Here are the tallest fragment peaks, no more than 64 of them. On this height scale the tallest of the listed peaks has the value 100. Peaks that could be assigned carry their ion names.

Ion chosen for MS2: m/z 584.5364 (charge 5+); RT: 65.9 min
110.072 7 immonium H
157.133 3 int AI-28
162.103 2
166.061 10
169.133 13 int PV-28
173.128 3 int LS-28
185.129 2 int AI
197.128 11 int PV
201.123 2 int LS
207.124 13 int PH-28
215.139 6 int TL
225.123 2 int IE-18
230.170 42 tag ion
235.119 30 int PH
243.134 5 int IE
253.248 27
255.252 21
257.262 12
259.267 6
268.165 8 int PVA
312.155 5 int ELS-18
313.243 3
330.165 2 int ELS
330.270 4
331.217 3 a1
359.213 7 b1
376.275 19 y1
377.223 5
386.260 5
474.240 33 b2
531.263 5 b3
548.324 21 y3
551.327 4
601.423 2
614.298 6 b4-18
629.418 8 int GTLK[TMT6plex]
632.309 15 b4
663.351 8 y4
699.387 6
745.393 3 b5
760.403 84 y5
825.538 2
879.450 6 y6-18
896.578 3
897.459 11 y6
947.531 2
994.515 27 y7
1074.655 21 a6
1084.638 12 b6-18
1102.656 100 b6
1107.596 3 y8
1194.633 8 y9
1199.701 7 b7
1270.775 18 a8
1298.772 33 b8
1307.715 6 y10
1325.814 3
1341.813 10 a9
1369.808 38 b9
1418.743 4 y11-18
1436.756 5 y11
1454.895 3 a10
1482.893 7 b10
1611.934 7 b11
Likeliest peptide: [TMT6plex]-EN[Deamidated]GTLK[TMT6plex]PVAIELSLPHPDGDK[TMT6plex]
Confidence: 99%
PTMs: a TMT 6/10/11-plex tag on the N-terminus, deamidation on N2, a TMT 6/10/11-plex tag on K6 and a TMT 6/10/11-plex tag on K21
Elemental formula: C122[13C]12H219N28[15N]3O40
Calculated monoisotopic mass: 2917.6369 Da
Explained intensity: 85%
Precursor neutral mass: 2917.646 Da

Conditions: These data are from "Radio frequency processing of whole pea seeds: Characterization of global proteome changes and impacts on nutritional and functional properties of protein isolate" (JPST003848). Sample species: Lathyrus oleraceus subsp. oleraceus. Experimental condition: material: seed protein isolate. The proteins were cleaved with trypsin. Which instrument? Q Exactive.